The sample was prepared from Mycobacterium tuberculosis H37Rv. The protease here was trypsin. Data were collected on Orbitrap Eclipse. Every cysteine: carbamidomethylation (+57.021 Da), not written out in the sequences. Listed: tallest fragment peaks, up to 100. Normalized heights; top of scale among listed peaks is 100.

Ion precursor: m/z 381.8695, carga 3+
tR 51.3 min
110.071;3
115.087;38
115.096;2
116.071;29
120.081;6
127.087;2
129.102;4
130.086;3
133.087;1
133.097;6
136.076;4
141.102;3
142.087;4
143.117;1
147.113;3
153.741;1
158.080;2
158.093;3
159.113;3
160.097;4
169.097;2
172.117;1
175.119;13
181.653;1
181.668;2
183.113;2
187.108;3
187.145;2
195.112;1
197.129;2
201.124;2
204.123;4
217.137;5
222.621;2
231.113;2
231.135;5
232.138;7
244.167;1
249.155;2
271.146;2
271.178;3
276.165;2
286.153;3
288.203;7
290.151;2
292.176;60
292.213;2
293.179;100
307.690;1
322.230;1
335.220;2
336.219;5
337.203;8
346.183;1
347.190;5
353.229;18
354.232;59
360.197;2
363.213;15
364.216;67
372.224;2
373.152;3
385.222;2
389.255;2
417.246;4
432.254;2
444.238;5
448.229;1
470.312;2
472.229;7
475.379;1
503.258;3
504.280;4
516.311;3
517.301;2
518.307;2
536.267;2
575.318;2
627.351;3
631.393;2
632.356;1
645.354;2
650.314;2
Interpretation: REWPADTIR
Confidence: 0.90
Chemical formula: C50H78N16O15; Calculated mass: 1142.5833 Da; Error: +3.0 ppm; Matched intensity: 8%; Cleavages seen: 7 of 8; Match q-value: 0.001; From protein: Probable cytosol aminopeptidase (pepA, P9WHT3); Neutral mass: 1142.587 Da; Order not shown by the fragments: R1-E2
What each peak is:
158.093: y1-NH3
175.119: y1
271.178: y2-NH3
286.153: b2
288.203: y2
372.224: y3-NH3
389.255: y3
444.238: a3
472.229: b3
504.280: y4
575.318: y5